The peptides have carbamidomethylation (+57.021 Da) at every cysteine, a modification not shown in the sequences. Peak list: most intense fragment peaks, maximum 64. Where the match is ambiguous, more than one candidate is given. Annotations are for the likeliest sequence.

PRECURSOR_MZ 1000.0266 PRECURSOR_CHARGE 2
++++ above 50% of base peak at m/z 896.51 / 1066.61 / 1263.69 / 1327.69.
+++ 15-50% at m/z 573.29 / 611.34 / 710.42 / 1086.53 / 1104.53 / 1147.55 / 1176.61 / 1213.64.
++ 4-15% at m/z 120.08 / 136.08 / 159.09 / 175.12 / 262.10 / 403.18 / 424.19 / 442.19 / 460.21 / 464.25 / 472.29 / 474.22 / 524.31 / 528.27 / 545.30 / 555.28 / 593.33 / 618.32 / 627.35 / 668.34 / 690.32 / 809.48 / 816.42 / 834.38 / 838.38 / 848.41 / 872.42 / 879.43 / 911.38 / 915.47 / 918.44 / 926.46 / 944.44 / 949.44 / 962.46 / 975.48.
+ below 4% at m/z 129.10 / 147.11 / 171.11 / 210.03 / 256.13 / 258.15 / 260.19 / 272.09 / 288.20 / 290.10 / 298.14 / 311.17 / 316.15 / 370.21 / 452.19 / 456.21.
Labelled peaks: y12-CH4SO+ (1263.69) | y10+ (1066.61) | y12+ (1327.69) | y8+ (896.51) | y5+ (611.34) | y6+ (710.42) | y11+ (1213.64) | b11-NH3+ (1086.53) | b6+ (573.29) | b10-CH4SO+ (926.46) | b6-H2O+ (555.28) | y7+ (809.48) | y4+ (524.31) | b5-H2O+ (442.19) | b5+ (460.21) | y5-H2O+ (593.33) | a6+ (545.30) | imm Y (136.08) | y2+ (260.19) | int. SSD (290.10) | int. SDL (316.15) | y1+ (147.11) | b3+ (258.15) | y1-H2O+ (129.10) | int. SDL-H2O (298.14) | int. SSD-H2O (272.09) | b2+ (171.11)
Ranked matches:
- VASSDLVNM[Oxidation]GISVVSYTLK | high
Modifications: oxidation on M9
Elemental formula: C87H147N21O30S
Monoisotopic mass: 1998.0343 Da
Mass error: +2.2 ppm
Matched intensity: 61%
Protein: Flotillin-1 (FLOT1, O75955)
Residues: 134-152

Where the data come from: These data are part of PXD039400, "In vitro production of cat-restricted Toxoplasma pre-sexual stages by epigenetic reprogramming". The study covers Homo sapiens and Toxoplasma gondii RH. Experimental condition: strain: RH AP2XII-1 mAID / AP2XI-2 mAID; material: infected human foreskin fibroblast cells; genotype: AP2XII-1 and AP2XI-2 conditional double knockdown (auxin-inducible degron); treatment: indole-3-acetic acid (AP2 depletion); time: 48 h; medium: DMEM with 10% fetal bovine serum. The sample was digested using trypsin. Which instrument? Q Exactive HF.